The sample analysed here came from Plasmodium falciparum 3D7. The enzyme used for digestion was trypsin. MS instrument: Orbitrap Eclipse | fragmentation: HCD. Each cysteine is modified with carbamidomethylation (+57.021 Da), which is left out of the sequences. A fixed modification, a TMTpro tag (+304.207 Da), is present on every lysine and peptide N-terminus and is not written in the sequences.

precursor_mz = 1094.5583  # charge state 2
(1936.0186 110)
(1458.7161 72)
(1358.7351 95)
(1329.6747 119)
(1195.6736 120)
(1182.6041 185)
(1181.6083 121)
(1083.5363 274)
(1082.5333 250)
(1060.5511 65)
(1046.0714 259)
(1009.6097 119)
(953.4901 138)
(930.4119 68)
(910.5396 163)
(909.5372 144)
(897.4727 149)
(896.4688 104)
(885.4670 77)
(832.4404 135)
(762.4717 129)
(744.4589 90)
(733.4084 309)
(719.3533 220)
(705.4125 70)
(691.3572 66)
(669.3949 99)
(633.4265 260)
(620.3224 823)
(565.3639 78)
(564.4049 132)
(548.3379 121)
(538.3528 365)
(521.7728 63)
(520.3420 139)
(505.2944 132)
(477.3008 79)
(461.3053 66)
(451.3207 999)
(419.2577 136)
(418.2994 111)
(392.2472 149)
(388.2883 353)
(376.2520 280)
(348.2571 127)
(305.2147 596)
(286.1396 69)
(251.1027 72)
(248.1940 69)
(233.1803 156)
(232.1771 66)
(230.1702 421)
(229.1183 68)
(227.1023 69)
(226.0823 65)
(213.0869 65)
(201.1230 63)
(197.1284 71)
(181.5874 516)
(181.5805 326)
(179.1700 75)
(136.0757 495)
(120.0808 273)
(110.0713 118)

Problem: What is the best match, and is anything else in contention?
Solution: AEDIYGEVFEIS[Phospho]K
Probability correct: 0.99

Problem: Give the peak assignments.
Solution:
  451.32 y1
  376.25 b1
  505.29 b2
  620.32 b3
  733.41 b4
  896.47 b5
  953.49 b6
  1082.53 b7
  1181.61 b8
  520.34 y2-H3PO4
  633.43 y3-H3PO4
  762.47 y4-H3PO4
  909.54 y5-H3PO4
  719.35 y9-H2O++
  348.26 a1
  477.30 a2
  705.41 a4
  201.12 int. DI-CO
  229.12 int. DI
  286.14 int. GEV
  120.08 imm(F)
  136.08 imm(Y)
  305.21 cleaved tag
  910.54 y5-H3PO4 iso1
  1083.54 b7 iso1